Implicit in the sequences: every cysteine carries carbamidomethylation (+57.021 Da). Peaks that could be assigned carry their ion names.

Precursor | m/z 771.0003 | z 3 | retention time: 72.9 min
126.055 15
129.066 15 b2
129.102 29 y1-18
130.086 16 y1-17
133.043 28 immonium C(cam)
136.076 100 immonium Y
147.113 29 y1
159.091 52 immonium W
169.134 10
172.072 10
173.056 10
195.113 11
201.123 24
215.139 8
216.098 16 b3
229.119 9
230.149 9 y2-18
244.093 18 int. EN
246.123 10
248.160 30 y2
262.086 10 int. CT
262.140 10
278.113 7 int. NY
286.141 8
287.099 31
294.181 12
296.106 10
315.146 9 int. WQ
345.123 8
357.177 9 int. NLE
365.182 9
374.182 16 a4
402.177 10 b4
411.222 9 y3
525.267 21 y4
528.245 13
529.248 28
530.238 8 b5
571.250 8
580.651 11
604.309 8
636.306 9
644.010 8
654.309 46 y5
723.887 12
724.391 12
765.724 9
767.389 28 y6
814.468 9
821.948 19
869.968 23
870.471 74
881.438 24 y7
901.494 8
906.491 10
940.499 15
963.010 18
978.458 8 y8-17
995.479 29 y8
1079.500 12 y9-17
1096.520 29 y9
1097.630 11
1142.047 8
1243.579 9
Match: AGSWQCTTCYTNNLENYTK (99%)
Modifications: only the fixed ones
Calculated monoisotopic mass: 2309.9681 Da
Precursor mass error: +4.7 ppm
Matched intensity: 54%
Bonds covered: 13 of 18
Species: Trichoplusia ni
Neutral mass: 2309.979 Da

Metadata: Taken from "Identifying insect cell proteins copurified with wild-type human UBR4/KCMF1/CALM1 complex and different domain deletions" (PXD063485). Source species: Trichoplusia ni. Sample details: strain: High Five cells; material: purified recombinant human UBR4/KCMF1/CALM1 complex with copurified insect proteins; extract: HisTrap affinity and size-exclusion purification. For digestion, trypsin was used. The spectra come from Orbitrap Exploris 480, and fragmentation was by HCD.